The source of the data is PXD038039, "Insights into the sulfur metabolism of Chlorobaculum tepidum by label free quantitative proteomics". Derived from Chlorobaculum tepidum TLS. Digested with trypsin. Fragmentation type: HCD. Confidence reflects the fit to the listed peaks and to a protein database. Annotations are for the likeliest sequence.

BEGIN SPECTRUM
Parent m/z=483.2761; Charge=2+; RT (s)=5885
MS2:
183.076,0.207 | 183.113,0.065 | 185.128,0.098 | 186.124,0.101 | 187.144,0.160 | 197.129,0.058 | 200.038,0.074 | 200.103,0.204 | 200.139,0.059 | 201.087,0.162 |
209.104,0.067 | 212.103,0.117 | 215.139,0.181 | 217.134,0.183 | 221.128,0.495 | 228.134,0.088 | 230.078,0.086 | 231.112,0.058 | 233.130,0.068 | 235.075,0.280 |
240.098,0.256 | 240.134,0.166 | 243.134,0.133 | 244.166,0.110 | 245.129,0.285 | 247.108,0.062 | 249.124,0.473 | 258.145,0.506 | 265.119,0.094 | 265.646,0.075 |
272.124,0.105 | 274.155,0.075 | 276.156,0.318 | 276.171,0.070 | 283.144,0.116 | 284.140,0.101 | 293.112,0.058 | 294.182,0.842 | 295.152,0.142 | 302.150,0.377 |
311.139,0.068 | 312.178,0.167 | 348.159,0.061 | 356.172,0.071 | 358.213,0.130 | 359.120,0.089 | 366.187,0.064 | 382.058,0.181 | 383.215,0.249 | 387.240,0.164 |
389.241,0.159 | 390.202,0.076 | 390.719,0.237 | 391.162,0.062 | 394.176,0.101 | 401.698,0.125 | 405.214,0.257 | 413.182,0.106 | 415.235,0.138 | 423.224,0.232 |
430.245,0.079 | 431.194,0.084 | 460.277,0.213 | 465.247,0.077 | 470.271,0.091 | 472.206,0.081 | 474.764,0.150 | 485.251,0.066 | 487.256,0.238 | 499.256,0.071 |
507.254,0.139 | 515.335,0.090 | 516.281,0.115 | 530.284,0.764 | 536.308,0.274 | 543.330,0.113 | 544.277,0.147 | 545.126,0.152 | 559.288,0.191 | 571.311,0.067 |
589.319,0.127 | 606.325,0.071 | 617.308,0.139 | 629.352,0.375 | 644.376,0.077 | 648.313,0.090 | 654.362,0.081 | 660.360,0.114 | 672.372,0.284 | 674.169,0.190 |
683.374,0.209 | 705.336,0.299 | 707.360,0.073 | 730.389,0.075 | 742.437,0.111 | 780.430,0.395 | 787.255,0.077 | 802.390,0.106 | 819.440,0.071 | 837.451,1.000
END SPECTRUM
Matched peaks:
ion	m/z
y2	294.182
y3	423.224
y4	536.308
y5	683.374
y6	780.430
y6++	390.719
y7	837.451
b2	186.124
b4	430.245
b5	543.330
b6	672.372
b7	819.440
y2-H2O	276.171
y3-H2O	405.214
b6-H2O	654.362
a5	515.335
a6	644.376
precursor-NH3++	474.764
GPF internal	302.150
PFI internal	358.213
FIE internal	390.202
GPFI internal	415.235
PFIE internal	487.256
Leading candidate: KGPFIEFK
Estimated confidence: 99%
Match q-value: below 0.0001
Protein: Small ribosomal subunit protein uS19 (rpsS, Q8KAH6)
Species: Chlorobaculum tepidum
Observed mass: 964.538 Da
Residues whose order the peaks leave open: none